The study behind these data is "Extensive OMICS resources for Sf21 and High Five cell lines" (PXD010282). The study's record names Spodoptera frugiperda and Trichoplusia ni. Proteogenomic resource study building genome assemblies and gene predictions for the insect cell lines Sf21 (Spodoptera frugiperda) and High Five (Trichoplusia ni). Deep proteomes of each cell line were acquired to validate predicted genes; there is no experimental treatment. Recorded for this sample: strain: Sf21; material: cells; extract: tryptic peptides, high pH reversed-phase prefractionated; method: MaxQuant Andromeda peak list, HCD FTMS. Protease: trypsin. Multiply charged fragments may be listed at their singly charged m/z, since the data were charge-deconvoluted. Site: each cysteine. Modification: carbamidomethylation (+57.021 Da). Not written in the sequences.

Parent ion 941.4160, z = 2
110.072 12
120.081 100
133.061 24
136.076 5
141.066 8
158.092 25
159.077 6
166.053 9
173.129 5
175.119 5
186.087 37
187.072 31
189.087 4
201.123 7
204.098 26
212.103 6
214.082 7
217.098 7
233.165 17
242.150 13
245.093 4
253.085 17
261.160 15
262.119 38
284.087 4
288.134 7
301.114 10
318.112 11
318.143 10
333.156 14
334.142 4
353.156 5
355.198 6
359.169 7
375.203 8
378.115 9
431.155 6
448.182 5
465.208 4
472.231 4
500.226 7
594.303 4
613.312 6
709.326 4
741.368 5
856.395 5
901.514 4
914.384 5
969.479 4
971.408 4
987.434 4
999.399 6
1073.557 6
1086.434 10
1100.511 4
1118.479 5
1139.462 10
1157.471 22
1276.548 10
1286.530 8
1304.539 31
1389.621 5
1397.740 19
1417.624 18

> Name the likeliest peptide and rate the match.
GEMMDLQHGSAFLFNAN
Estimated confidence: 0.99

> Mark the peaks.
imm. F at 120.081 | internal-FN at 262.119 | y2-H2O at 186.087 | b2 at 187.072 | b12 at 1304.539 | y2 at 204.098 | y1 at 133.061 | b11 at 1157.471 | b13 at 1417.624 | internal-FL-CO at 233.165 | internal-FL at 261.160 | internal-FNA at 333.156 | internal-LQ at 242.150 | imm. H at 110.072 | b3 at 318.112 | a12 at 1276.548 | y3-NH3 at 301.114 | b10 at 1086.434 | y3 at 318.143 | b11-H2O at 1139.462 | internal-MMD at 378.115 | b12-H2O at 1286.530 | internal-LFN at 375.203 | a2 at 159.077 | b9 at 999.399 | y4-NH3 at 448.182 | internal-HGSA at 353.156 | a13 at 1389.621 | a9 at 971.408 | y4 at 465.208

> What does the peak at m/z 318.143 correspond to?
The ion y3 gives the peak at m/z 318.143; it corresponds to the last 3 residues (NAN), charge 1+.